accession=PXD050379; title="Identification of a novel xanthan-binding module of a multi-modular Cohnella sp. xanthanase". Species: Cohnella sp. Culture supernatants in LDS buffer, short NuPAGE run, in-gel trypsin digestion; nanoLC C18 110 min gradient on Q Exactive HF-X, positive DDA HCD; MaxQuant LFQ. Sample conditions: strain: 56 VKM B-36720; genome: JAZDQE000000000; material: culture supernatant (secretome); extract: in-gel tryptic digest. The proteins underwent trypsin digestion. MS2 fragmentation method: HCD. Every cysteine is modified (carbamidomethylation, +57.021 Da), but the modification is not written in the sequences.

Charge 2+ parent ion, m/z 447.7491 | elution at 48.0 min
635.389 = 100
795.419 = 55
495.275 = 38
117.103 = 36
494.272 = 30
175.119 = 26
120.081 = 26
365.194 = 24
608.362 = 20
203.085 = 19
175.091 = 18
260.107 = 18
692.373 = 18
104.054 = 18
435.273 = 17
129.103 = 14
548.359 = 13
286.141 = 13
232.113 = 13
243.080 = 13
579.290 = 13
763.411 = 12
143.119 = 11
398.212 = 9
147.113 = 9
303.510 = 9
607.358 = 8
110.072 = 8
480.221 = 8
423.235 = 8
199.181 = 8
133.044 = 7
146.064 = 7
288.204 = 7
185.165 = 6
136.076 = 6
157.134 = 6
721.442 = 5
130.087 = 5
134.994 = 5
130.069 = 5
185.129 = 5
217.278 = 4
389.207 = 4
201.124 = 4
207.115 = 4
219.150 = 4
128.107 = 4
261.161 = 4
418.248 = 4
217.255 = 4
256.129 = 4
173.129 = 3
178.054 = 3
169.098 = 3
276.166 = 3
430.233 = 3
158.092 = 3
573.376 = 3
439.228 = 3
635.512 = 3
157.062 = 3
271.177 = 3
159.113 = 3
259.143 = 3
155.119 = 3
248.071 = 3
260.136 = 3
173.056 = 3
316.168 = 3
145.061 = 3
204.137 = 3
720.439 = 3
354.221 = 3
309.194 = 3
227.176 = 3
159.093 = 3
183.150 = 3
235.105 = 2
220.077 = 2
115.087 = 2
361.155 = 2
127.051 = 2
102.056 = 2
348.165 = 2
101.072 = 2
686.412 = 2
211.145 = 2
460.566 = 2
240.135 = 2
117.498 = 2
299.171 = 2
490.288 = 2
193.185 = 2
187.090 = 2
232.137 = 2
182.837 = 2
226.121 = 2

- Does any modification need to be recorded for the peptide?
  Nope.

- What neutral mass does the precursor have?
  893.484 Da, i.e. (m/z − 1.00728) × 2.

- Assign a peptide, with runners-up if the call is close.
  * VCSLFLR (99%)

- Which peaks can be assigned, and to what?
  y_1 at 175.119; y_2 at 288.204; y_3 at 435.273; y_4 at 548.359; y_5 at 635.389; y_6 at 795.419; y_6 2+ at 398.212; b_2 at 260.107; y_1-NH3 at 158.092; y_2-NH3 at 271.177; y_3-NH3 at 418.248; y_5-H2O 2+ at 309.194; y_6-H2O 2+ at 389.207; a_2 at 232.113; int CSL at 361.155; F immonium at 120.081; C(cam) immonium at 133.044

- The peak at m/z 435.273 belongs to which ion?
  m/z 435.273 is due to y_3, that is, the last 3 residues (FLR), charge 1+.

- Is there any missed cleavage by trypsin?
  No missed cleavages.